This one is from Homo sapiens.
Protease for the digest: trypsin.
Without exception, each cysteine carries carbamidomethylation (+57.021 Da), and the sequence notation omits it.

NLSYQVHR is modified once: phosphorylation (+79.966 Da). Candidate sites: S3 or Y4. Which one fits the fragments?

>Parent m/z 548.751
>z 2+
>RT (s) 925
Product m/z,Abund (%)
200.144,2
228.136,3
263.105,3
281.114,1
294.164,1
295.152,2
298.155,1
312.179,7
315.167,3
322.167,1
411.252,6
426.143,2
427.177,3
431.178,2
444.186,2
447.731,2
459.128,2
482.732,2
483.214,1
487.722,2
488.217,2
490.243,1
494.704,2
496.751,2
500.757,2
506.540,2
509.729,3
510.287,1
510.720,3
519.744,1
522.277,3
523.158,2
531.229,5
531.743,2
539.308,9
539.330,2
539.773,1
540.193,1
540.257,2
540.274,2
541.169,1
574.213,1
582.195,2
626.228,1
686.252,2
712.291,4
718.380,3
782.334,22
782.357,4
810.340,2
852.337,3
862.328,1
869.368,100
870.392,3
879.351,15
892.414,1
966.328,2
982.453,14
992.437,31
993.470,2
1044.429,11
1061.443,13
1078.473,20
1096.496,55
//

Putting the modification on Y4 matches b3+ at 315.167 and y5+ at 782.334; putting it on S3 does not. Modified at Y4: NLSY[Phospho]QVHR.

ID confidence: very strong
Ion assignments:
228.136,b2+
295.152,y2-NH3+
312.179,y2+
315.167,b3+
411.252,y3+
459.128,SY[Phospho]Q internal
482.732,y7-H2O++
483.214,y7-NH3++
522.277,y4-NH3+
539.308,y4+
540.193,b4-H2O+
541.169,b4-NH3+
686.252,b5+
782.334,y5+
852.337,y6-NH3+
869.368,y6+
982.453,y7+
1096.496,precursor+